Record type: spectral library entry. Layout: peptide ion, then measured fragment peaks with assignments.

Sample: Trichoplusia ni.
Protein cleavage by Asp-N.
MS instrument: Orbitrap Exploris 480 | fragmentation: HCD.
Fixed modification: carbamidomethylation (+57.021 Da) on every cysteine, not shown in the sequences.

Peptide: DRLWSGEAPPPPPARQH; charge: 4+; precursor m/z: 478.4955
1) 120.081:22
2) 126.055:38
3) 129.103:100
4) 130.066:21
5) 130.190:10
6) 141.103:20 [internal AP-CO]
7) 156.077:12 [y1+]
8) 159.092:21 [immonium W]
9) 169.097:18 [internal AP]
10) 187.071:11 [internal GE]
11) 192.425:12
12) 195.113:21 [internal PP]
13) 201.125:13
14) 298.520:10
15) 300.500:28 [y8+++]
16) 332.853:11 [y9+++]
17) 333.187:36
18) 353.193:76 [y6++]
19) 401.719:66 [y7++]
20) 446.660:12
21) 450.245:81 [y8++]
22) 462.146:13
23) 463.397:13
24) 464.091:14
25) 465.809:14
26) 472.473:16
27) 475.255:16
28) 495.138:12
29) 495.847:15
30) 496.107:11
31) 498.774:43 [y9++]
32) 502.141:18
33) 511.482:14
34) 530.695:20
35) 536.288:14
36) 547.105:12
37) 560.992:12
38) 564.468:14
39) 581.978:11
40) 583.424:13
41) 608.330:36 [y5+]
42) 637.174:15
43) 705.381:52 [y6+]
44) 715.356:35 [b6+]
45) 788.651:15
46) 802.435:70 [y7+]
47) 816.401:22 [a7+]
48) 844.398:80 [b7+]
49) 887.435:15 [a8+]
50) 899.487:17 [y8+]
51) 915.435:24 [b8+]
52) 1305.639:11
53) 1499.185:12
Confidence: near certain, 99%

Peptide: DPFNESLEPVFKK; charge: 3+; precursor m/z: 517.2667
1) 120.081:54 [immonium F]
2) 129.102:81 [y1-H2O+]
3) 130.087:13 [y1-NH3+]
4) 134.793:11
5) 147.113:15 [y1+]
6) 169.133:28 [internal PV-CO]
7) 173.385:13
8) 185.092:41 [a2+]
9) 197.129:29 [internal PV]
10) 213.087:24 [b2+]
11) 245.129:15 [internal PF]
12) 257.044:13
13) 275.208:29 [y2+]
14) 276.170:55 [internal FK]
15) 287.358:11
16) 309.703:35 [y5++]
17) 310.205:35
18) 340.634:13
19) 344.198:26 [internal PVF]
20) 365.219:12 [y6-H2O++]
21) 365.719:14
22) 377.299:12
23) 404.124:25
24) 409.248:11
25) 412.035:13
26) 422.276:62 [y3+]
27) 482.856:12
28) 488.214:21 [internal PFNE]
29) 521.345:34 [y4+]
30) 575.250:17 [a5+]
31) 590.128:12
32) 603.243:40 [b5+]
33) 618.398:100 [y5+]
34) 655.237:17
35) 672.265:38 [b6-H2O+]
36) 690.274:39 [b6+]
37) 729.430:24 [y6-H2O+]
38) 786.344:14
39) 859.864:14
40) 1409.965:12
Confidence: near certain, 99%

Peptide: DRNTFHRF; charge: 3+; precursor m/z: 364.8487
1) 120.081:100 [immonium F]
2) 129.103:11
3) 166.061:5
4) 170.094:4
5) 182.349:4
6) 204.088:5
7) 221.114:12
8) 221.606:5
9) 230.129:21 [y3++]
10) 232.022:10
11) 249.505:4
12) 251.154:5
13) 255.109:10 [b2-NH3+]
14) 264.621:6
15) 268.388:4
16) 272.135:7 [b2+]
17) 277.140:7
18) 283.617:6
19) 292.622:7
20) 294.169:11 [internal HR]
21) 312.179:13
22) 314.634:20
23) 315.826:6
24) 322.189:14 [y2+]
25) 326.843:7
26) 348.590:4
27) 350.153:5
28) 356.153:10
29) 358.185:5 [a3+]
30) 359.178:5 [p-NH3+++]
31) 386.178:20 [b3+]
32) 441.767:6
33) 442.222:9 [y3-NH3+]
34) 443.202:10
35) 459.248:86 [y3+]
36) 469.215:7 [b4-H2O+]
37) 487.225:33 [b4+]
38) 490.296:5
39) 498.304:8
40) 584.237:8
41) 606.314:18 [y4+]
42) 634.298:6 [b5+]
43) 717.581:4
Confidence: near certain, 99%